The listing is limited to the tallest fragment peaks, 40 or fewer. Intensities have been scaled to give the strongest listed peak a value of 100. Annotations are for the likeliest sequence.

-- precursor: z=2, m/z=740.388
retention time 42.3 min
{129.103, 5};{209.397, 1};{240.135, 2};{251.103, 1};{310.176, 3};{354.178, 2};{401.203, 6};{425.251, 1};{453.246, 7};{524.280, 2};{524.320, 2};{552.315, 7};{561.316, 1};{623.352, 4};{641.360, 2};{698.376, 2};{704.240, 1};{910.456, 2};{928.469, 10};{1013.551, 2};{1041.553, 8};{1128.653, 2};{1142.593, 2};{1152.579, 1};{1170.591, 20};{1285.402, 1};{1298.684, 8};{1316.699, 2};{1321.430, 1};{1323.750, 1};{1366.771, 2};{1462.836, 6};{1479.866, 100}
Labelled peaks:
mz,ion
310.176,y2 +KY
561.316,b4
698.376,b5 +H
928.469,b7 +TE
1041.553,b8 +L
1170.591,b9 +E
1298.684,b10 +K
910.456,b7-H2O
1152.579,b9-H2O
1013.551,a8
1142.593,a9
Peptide: RQIYHTELEKY (0.90)
Modified residues: none; Monoisotopic mass: 1478.7518 Da; Explained intensity: 27%; Backbone bonds with an ion: 6 of 10; Residues the ladder does not order: R1-Y4, T6-E7

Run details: Species sampled: Homo sapiens. The sample: material: ovarian tumor tissue; clinical group: high-grade serous ovarian carcinoma; extract: MHC class I immunoprecipitated peptides (W6/32). Digestion: none; peptides measured without protease treatment. The experiment used Q Exactive HF as its mass spectrometer.